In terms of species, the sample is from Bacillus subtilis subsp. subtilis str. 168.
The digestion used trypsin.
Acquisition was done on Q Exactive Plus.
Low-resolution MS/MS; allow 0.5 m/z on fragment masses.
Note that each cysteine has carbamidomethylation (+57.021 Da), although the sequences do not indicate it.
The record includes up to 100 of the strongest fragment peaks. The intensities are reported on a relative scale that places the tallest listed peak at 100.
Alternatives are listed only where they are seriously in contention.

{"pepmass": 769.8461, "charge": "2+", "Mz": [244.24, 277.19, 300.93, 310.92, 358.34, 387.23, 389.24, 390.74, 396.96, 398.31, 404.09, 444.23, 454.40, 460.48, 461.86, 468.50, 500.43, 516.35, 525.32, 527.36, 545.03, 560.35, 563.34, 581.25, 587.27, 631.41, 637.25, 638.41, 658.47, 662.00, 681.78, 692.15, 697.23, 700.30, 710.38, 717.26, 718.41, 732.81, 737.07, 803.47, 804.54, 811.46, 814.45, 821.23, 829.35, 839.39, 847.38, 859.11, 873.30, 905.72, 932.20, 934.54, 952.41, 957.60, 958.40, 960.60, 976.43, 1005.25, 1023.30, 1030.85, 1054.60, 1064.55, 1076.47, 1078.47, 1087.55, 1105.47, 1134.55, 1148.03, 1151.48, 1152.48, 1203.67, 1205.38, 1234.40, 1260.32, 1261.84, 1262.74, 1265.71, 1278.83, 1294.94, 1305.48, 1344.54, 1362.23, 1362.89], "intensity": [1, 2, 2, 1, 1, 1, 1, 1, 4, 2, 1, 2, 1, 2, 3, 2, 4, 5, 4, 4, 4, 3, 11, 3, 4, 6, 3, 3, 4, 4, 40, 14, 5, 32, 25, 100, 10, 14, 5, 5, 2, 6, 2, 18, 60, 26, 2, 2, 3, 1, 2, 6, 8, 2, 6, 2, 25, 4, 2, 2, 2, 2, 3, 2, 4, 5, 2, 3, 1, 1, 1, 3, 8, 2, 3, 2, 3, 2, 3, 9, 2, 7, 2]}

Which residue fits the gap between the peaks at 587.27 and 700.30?
The gap equals 113.03 and corresponds to leucine or isoleucine (L/I), which has a residue mass of 113.08.

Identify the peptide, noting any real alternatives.
LGDTEALEFEEAGAS
ID confidence: very strong, 99%

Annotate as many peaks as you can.
516.35 b5; 563.34 y6; 587.27 b6; 692.15 y7-H2O; 700.30 b7; 710.38 y7; 811.46 b8-H2O; 821.23 y8-H2O; 829.35 b8; 839.39 y8; 952.41 y9; 958.40 b9-H2O; 976.43 b9; 1023.30 y10; 1087.55 b10-H2O; 1105.47 b10; 1234.40 b11; 1305.48 b12; 1344.54 b13-H2O

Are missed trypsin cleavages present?
None present.

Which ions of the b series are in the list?
b5, b6, b7, b8, b9, b10, b11 and b12.

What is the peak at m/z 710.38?
At m/z 710.38 the ion is y7, which denotes the last 7 residues (FEEAGAS), charge 1+.